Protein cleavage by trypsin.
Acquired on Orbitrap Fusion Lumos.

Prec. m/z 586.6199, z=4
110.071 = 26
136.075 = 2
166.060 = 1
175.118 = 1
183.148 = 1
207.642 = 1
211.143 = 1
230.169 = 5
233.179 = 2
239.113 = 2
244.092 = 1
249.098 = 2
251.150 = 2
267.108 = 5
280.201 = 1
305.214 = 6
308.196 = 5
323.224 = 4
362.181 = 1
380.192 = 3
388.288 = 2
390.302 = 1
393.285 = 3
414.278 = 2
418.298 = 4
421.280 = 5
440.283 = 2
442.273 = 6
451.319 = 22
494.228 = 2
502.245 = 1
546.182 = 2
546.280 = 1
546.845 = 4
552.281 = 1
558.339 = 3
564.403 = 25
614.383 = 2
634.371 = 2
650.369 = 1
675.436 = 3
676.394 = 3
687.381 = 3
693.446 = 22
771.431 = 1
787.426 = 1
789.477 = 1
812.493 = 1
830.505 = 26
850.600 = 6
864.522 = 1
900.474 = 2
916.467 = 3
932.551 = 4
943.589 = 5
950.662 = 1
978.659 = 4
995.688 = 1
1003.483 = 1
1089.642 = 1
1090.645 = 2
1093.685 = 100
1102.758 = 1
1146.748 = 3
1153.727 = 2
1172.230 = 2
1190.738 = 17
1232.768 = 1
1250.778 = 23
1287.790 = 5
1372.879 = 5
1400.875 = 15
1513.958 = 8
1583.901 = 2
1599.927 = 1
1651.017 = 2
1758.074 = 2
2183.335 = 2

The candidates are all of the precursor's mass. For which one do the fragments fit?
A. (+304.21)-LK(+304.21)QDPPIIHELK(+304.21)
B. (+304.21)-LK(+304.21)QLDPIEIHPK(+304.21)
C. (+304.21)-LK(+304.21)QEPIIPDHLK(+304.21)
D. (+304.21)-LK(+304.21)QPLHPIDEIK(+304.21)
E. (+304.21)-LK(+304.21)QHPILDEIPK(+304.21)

(A)
Tally of matched b and y ions: 16 for A, 4 for B, 5 for C, 7 for D and 4 for E.

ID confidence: firm
What each peak is: 451.319 (y1 +K(+304.21)), 564.403 (y2 +L), 693.446 (y3 +E), 830.505 (y4 +H), 943.589 (y5 +I), 1153.727 (y7 +PI), 1250.778 (y8 +P), 418.298 (b1 +(+304.21)-L), 850.600 (b2 +K(+304.21)), 978.659 (b3 +Q), 1093.685 (b4 +D), 1190.738 (b5 +P), 1287.790 (b6 +P), 1400.875 (b7 +I), 1513.958 (b8 +I), 1651.017 (b9 +H), 675.436 (y3-H2O), 812.493 (y4-H2O), 1232.768 (y8-H2O), 390.302 (a1), 950.662 (a3), 1372.879 (a7), 1172.230 (prec(2+)), 183.148 (int. PI-CO), 211.143 (int. PI), 239.113 (int. HE-CO), 244.092 (int. QD), 249.098 (int. HE-H2O), 251.150 (int. IH), 267.108 (int. HE), 308.196 (int. PPI), 362.181 (int. IHE-H2O), 380.192 (int. IHE), 421.280 (int. PPII), 558.339 (int. PPIIH), 676.394 (int. K(+304.21)QD), 687.381 (int. PPIIHE), 110.071 (imm H), 305.214 (tag ion)